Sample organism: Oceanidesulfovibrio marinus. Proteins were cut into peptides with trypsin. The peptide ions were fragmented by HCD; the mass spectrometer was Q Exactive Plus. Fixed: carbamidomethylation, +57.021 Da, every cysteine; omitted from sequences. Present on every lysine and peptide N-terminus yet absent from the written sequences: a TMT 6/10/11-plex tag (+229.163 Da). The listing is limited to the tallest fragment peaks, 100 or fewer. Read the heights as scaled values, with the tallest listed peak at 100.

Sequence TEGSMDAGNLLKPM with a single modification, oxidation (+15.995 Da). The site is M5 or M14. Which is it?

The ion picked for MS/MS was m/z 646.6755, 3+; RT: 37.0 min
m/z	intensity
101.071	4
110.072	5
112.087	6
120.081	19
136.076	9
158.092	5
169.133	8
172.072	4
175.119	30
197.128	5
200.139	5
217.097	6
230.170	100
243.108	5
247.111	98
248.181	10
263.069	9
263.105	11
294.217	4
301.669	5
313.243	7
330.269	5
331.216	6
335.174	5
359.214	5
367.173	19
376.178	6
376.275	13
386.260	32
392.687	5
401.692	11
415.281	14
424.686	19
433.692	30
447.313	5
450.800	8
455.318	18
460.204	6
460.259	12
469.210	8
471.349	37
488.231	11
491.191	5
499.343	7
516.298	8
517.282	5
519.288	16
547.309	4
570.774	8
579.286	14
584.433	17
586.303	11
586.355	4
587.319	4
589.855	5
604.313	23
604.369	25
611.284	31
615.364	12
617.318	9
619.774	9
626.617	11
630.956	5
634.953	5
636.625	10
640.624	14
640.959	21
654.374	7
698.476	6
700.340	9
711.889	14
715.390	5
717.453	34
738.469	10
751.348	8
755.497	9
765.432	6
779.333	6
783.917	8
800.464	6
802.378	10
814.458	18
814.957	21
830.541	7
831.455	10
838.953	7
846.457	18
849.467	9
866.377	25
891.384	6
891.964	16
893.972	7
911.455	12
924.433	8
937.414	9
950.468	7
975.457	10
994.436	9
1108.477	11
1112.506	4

y2 at 247.111, y3 at 604.369 and y4 at 717.453 will fit M5 but will not fit M14. TEGSM[Oxidation]DAGNLLKPM, modified at M5.

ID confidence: high
Interpreted peaks:
- 230.170: intact tag
- 243.108: int. AGN
- 247.111: y2
- 331.216: b1
- 460.259: b2
- 517.282: b3
- 584.433: int. LLK
- 586.303: b4-H2O
- 586.355: y3-H2O
- 604.313: b4
- 604.369: y3
- 698.476: int. NLLK
- 717.453: y4
- 751.348: b5
- 802.378: b6-CH4SO
- 830.541: y5
- 846.457: b12++
- 866.377: b6
- 937.414: b7
- 994.436: b8
- 1108.477: b9